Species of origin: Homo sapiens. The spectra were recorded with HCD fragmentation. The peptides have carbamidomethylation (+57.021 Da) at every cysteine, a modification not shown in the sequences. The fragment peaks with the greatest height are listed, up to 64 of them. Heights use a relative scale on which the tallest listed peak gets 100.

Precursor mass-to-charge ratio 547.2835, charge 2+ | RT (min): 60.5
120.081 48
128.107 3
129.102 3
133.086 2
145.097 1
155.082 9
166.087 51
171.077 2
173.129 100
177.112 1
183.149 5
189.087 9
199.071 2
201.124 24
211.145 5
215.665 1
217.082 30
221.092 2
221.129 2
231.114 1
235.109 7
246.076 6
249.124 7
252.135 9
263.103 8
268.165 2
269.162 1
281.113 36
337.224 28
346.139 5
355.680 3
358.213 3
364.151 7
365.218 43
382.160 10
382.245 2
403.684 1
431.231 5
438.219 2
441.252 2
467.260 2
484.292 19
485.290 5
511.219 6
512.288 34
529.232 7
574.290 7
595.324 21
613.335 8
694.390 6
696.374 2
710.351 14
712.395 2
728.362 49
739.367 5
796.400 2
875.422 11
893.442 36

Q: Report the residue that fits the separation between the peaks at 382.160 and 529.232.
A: gap=147.072; residue=phenylalanine (F); residue mass=147.068

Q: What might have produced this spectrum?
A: TVPGPLFTDF (very high)

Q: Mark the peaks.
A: 173.129 a2; 166.087 y1; 120.081 F immonium; 365.218 internal PGPL; 281.113 y2; 893.442 y8; 512.288 internal PGPLF; 217.082 internal TD; 201.124 b2; 382.160 y3; 252.135 internal PGP; 155.082 internal PG; 189.087 internal TD-CO; 263.103 y2-H2O; 613.335 internal PGPLFT; 364.151 y3-H2O; 574.290 internal PLFTD; 529.232 y4; 249.124 internal FT; 511.219 y4-H2O; 694.390 b7-H2O; 211.145 internal PL; 183.149 internal PL-CO; 739.367 y6; 358.213 internal PLF; 268.165 internal GPL; 221.129 internal FT-CO; 199.071 internal TD-H2O; 231.114 internal FT-H2O

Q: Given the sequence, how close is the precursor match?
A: Expected m/z 547.2819; deviation +3.0 ppm.